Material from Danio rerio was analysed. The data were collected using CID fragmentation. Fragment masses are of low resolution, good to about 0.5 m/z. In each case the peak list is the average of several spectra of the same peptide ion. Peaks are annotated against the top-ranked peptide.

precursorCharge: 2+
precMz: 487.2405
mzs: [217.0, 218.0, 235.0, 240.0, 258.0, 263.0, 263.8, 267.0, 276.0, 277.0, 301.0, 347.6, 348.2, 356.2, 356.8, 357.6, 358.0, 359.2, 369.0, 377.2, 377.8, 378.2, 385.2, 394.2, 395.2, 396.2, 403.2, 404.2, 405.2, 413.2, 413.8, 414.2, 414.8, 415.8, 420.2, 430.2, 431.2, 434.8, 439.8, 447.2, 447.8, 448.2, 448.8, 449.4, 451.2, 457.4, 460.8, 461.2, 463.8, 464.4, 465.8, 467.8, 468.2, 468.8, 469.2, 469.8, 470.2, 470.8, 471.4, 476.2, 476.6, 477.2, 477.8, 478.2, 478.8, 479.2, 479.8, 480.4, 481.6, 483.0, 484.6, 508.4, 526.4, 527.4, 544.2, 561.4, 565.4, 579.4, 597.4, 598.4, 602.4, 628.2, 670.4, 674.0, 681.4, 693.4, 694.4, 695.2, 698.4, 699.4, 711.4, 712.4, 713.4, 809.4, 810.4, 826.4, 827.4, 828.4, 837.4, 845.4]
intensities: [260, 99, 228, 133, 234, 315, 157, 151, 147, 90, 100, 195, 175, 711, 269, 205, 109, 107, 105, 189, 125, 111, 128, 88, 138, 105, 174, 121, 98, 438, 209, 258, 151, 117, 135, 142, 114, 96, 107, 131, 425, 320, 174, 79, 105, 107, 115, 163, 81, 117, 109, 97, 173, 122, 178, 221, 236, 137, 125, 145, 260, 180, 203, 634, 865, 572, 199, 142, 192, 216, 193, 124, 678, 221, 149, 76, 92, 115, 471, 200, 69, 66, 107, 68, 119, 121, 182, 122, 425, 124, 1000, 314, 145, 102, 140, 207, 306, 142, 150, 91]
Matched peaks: b2 (263.0) | y6^2 (356.2) | b3 (377.2) | y3-H2O (395.2) | y3 (413.2) | b4-H2O (430.2) | b4 (448.2) | precursor-H2O^2 (478.2) | y4 (526.4) | y4 M+1 (527.4) | b5 (561.4) | y5 (597.4) | y5 M+1 (598.4) | b6 (698.4) | b6 M+1 (699.4) | y6 (711.4) | y6 M+1 (712.4) | b7-H2O or y7-NH3 (809.4) | b7-NH3 (810.4) | y7 (826.4) | b7 (827.4) | b7 M+1 (828.4)
First choice: FDNALHEK
Certainty: very high
Modifications: none
Elemental formula: C43H64N12O14
Theoretical neutral mass: 972.4665 Da
Protein: Receptor expression-enhancing protein 5 (reep5, Q6PBX9)
Position in protein: 9-16
Protein's organism: Danio rerio